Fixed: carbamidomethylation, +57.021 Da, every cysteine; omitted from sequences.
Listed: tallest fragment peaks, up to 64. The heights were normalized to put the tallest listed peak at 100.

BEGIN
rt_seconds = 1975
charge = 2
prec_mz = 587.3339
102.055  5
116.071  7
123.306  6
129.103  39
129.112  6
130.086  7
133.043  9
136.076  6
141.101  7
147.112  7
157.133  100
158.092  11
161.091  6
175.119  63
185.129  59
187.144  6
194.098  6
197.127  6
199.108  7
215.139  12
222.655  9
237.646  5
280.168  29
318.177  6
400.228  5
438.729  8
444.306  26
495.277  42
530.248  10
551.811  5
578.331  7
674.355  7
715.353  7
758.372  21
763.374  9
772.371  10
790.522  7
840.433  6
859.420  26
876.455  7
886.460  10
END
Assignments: 175.119 y1 | 444.306 y3 | 674.355 y5 | 876.455 y7 | 438.729 y7^2+ | 495.277 y8^2+ | 551.811 y9^2+ | 185.129 b2 | 886.460 b8 | 158.092 y1-NH3 | 758.372 y6-NH3 | 859.420 y7-NH3 | 157.133 a2 | 578.331 precursor-H2O^2+ | 187.144 internal LT-CO | 197.127 internal LT-H2O | 215.139 internal LT | 129.112 immonium R
Plausible peptides: {"AILTTDDRIR": 0.99}
Modified residues: none | Elemental formula: C49H88N16O17 | Calculated monoisotopic mass: 1172.6513 Da | Error: +1.6 ppm | Matched intensity: 66% | Cleavages seen: 7 of 9 | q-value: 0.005 | Residues the ladder does not order: none

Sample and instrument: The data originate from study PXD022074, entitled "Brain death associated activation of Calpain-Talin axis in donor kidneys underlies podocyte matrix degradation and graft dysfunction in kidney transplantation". The sample was obtained from Homo sapiens. The sample: run type: fraction series; material: kidney cortex biopsy, pooled; fraction: gel slice 12. The enzyme used for digestion was trypsin. Instrument | Q Exactive HF.